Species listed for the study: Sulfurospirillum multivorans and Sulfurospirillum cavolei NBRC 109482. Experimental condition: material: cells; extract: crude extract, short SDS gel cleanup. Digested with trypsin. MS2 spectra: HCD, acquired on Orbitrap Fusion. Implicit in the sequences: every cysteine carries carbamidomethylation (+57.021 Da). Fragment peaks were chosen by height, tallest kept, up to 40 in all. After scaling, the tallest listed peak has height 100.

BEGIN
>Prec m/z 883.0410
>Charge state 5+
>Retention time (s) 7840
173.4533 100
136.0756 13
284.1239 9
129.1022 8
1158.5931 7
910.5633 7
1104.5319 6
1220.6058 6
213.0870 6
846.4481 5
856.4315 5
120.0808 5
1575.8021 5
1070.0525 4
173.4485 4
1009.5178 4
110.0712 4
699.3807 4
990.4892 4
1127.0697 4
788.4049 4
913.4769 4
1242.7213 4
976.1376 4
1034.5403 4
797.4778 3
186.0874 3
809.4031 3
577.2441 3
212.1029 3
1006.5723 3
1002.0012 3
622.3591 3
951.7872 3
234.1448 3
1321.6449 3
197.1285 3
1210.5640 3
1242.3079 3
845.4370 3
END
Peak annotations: imm(Y) 136.0756, internal-APD 284.1239, y1-H2O+ 129.1022, b8+ 910.5633, y22++ 1220.6058, y7+ 846.4481, imm(F) 120.0808, y14+ 1575.8021, y19++ 1070.0525, y8+ 1009.5178, imm(H) 110.0712, y6+ 699.3807, y14++ 788.4049, y16++ 913.4769, y18++ 1034.5403, b7+ 797.4778, internal-PAYMN 577.2441, y2+ 234.1448, y24++ 1321.6449
Leading candidate: VKVELEVLPAYMNAPDAMADDAIEIHPGTPN(deam)VYFTNHISK
Chance of being right: 0.80
Alternative assignments: another sequence or form, 0.20
Neutral mass: 4410.169 Da